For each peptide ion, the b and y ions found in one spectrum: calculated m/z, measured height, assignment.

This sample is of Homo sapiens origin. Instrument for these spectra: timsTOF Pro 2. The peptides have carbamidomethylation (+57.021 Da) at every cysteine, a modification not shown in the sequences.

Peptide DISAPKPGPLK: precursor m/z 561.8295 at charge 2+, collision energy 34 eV
229.118	9	b2
316.150	45	b3
357.250	16	y3
387.187	52	b4
414.271	34	y4
511.324	40	y5
639.419	17	y6
736.472	100	y7
766.409	27	b8
807.509	29	y8
894.541	47	y9

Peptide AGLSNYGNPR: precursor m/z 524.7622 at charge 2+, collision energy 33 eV
272.172	40	y2
329.182	40	b4
386.215	35	y3
443.225	59	b5
443.236	57	y4
606.288	45	b6
606.299	96	y5
720.342	75	y6
777.353	21	b8
807.374	100	y7
920.458	16	y8
977.480	15	y9

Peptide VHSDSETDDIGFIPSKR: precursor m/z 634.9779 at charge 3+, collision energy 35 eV
487.299	100	y4
600.383	60	y5
747.451	23	y6
756.316	33	b7
804.473	44	y7
871.343	26	b8
902.429	35	y16^2
986.370	57	b9
1032.584	28	y9
1147.611	33	y10
1156.475	37	b11
1303.544	30	b12

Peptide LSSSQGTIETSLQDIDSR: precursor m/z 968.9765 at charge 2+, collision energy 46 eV
377.178	100	y3
605.289	100	y5
733.348	46	y6
774.399	70	b8
846.432	94	y7
933.464	71	y8
1034.511	49	y9
1163.554	71	y10
1276.638	64	y11
1434.707	61	y13

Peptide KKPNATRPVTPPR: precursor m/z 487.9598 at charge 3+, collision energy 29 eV
175.119	9	y1
369.224	53	y3
497.793	82	y9^2
554.815	48	y10^2
603.341	100	y11^2
666.393	56	y6
667.389	64	y12^2
994.579	58	y9

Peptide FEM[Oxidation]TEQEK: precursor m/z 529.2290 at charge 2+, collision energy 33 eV
276.155	79	y2
277.118	91	b2
404.214	93	y3
424.154	49	b3
525.201	82	b4
533.257	78	y4
634.304	63	y5
654.244	58	b5
781.340	100	y6
910.382	69	y7
911.345	47	b7

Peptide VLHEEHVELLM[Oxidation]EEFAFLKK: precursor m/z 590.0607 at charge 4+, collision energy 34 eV
350.219	51	b3
373.185	63	b6^2
377.237	14	y6^2
388.292	59	y3
487.241	100	b8^2
535.360	36	y4
543.783	69	b9^2
600.325	60	b10^2
606.397	37	y5
608.304	35	b5
673.842	49	b11^2
738.364	51	b12^2
745.363	44	b6
753.466	36	y6
802.885	52	b13^2
844.431	14	b7
882.508	57	y7
973.474	34	b8
1011.551	32	y8
1086.558	37	b9
1158.586	26	y9
1199.642	15	b10

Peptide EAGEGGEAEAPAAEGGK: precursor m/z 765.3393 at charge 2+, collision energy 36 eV
387.151	45	b4
390.198	19	y4
444.173	26	b5
461.235	47	y5
501.194	29	b6
532.273	33	y6
629.325	43	y7
630.237	42	b7
700.362	64	y8
701.274	31	b8
829.405	100	y9
830.316	57	b9
900.442	62	y10
901.353	44	b10
1029.485	41	y11
1069.443	25	b12
1086.506	26	y12
1140.480	35	b13
1143.528	34	y13
1272.570	37	y14
1329.592	22	y15

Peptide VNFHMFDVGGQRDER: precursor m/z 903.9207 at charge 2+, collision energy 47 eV
304.162	100	y2
419.188	50	y3
498.246	41	b4
629.286	43	b5
776.355	94	b6
817.391	96	y7
891.382	54	b7
916.460	44	y8
990.450	48	b8
1031.486	48	y9
1047.472	41	b9
1388.653	26	b12
1446.654	39	y12
1503.680	34	b13
1632.722	28	b14